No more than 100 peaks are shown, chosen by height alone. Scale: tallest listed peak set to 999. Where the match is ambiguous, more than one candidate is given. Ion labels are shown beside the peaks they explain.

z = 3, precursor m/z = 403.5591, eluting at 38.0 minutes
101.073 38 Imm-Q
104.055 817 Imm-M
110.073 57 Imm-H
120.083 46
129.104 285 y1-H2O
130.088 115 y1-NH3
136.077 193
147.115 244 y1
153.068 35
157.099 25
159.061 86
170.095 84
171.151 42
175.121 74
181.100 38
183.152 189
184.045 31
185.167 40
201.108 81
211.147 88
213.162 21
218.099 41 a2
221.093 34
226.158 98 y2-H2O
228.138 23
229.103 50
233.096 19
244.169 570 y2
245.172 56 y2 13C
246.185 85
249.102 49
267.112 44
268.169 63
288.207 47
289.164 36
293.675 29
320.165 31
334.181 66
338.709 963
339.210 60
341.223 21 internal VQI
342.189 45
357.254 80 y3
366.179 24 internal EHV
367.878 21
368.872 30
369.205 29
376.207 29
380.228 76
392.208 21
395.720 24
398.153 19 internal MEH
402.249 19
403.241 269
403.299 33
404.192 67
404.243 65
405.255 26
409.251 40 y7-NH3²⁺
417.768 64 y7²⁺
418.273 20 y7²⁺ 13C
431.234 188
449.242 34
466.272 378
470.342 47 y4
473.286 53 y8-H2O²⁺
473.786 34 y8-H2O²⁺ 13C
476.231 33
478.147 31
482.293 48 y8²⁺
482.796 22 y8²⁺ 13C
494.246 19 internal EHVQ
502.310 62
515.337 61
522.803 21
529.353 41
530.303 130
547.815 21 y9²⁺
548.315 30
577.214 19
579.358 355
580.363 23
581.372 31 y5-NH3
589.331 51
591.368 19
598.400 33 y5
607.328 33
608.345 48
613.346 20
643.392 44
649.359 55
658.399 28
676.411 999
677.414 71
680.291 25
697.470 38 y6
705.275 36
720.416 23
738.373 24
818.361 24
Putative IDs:
  NMEHVQIIPK | 99%
Chemical formula: C53H89N15O15S; Theoretical neutral mass: 1207.6383 Da; Error: +14.2 ppm; Bonds covered: 9 of 9; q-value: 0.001; Protein match: Pyruvate kinase (pyk, A0AB35G0F5); Protein's organism: Leuconostoc gelidum; Stretches of unproven order: none
Likely also present: MPIGYVK [z=2] - b2 = 229.103; y2 = 246.185; b3 = 342.189; y4 = 466.272; y5 = 579.358; y6 = 676.411

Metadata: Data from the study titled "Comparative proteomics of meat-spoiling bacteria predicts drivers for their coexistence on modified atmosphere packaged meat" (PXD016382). Cleaved with trypsin. Instrument = Q Exactive HF-X; fragmentation = HCD.